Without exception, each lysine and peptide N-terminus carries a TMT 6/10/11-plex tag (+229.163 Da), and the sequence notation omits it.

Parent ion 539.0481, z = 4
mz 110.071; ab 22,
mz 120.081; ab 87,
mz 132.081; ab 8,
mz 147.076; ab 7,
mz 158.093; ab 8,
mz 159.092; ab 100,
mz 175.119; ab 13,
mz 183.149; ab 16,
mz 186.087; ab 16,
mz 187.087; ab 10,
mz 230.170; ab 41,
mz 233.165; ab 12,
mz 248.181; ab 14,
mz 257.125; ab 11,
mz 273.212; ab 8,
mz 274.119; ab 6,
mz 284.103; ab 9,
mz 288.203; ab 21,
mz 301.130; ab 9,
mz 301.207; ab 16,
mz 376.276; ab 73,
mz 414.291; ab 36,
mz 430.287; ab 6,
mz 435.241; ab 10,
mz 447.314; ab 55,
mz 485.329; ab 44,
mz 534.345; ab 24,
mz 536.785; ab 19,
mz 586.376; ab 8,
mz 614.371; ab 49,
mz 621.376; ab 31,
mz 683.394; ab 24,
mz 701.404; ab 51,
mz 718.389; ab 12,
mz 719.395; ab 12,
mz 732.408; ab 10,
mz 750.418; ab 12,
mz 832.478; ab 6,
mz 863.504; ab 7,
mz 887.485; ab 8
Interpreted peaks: 376.276: y1, 447.314: y2, 534.345: y3, 621.376: y4, 750.418: y5, 863.504: y6, 301.207: b1, 414.291: b2, 485.329: b3, 614.371: b4, 701.404: b5, 887.485: b6, 430.287: y2-NH3, 732.408: y5-H2O, 683.394: b5-H2O, 273.212: a1, 586.376: a4, 718.389: p 3+, 158.093: NA-CO internal, 186.087: NA internal, 257.125: NAA internal, 274.119: SW internal, 301.130: WN internal, 120.081: immonium F, 159.092: immonium W, 230.170: tag ion
Putative IDs:
1. ALAESWNAAFLESSAK [0.99]
Modifications: only the fixed ones
Chemical formula: C92[13C]8H155N21[15N]2O29
Theoretical neutral mass: 2152.1570 Da
Share of listed intensity explained: 81%
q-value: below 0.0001
Precursor neutral mass: 2152.163 Da

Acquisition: Origin (species): Homo sapiens. Experimental condition: strain: HUDEP2; material: cells; mixed conditions: wild type and HBB knockout. Enzyme: trypsin. Acquisition: HCD on LTQ Orbitrap.